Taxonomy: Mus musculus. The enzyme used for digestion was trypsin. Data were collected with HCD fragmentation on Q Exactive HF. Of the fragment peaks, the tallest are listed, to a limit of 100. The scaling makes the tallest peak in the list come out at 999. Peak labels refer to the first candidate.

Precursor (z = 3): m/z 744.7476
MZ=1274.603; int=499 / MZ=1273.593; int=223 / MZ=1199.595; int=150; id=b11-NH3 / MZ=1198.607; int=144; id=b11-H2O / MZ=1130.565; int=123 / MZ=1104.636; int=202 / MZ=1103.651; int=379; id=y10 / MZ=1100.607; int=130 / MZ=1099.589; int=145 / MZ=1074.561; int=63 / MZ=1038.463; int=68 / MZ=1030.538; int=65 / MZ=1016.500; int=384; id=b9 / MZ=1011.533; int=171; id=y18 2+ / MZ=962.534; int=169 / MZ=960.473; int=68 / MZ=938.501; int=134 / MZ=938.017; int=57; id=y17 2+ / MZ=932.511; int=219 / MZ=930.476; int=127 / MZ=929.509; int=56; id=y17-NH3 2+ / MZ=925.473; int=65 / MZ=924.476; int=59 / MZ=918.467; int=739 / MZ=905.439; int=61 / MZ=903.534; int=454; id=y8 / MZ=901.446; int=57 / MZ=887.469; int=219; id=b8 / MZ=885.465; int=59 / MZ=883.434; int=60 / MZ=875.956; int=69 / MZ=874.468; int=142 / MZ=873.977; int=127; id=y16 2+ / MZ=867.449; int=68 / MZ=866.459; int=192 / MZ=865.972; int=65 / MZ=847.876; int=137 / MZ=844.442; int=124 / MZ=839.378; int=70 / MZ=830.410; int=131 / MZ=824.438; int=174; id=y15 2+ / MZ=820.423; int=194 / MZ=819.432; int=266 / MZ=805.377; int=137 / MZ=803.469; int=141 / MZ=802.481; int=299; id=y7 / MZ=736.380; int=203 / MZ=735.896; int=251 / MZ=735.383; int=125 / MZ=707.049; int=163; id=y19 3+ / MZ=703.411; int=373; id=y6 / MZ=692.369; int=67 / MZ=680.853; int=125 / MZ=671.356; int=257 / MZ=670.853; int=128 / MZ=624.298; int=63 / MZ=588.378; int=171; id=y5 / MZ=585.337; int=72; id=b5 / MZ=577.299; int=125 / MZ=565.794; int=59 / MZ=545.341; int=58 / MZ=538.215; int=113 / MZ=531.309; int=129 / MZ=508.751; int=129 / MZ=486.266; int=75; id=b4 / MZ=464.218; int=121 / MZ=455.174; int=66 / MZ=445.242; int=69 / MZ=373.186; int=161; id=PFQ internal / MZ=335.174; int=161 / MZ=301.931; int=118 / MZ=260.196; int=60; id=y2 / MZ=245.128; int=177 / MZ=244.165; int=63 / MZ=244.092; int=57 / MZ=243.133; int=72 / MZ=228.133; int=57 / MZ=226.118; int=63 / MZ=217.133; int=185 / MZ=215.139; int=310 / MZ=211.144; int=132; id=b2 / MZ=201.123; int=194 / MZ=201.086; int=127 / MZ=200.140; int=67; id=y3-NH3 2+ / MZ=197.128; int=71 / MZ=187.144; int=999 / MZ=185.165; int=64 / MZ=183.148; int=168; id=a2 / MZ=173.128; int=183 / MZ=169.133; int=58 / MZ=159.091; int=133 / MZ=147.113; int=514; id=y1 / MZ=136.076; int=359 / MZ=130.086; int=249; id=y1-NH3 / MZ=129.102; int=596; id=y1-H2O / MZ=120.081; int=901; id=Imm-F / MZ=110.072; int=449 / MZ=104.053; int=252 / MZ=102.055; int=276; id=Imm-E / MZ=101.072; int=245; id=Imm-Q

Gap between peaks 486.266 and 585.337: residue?
The interval measures 99.071 and matches valine (V), residue mass 99.068.

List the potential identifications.
  IPFQVSTNEISLTVDTARLK, confident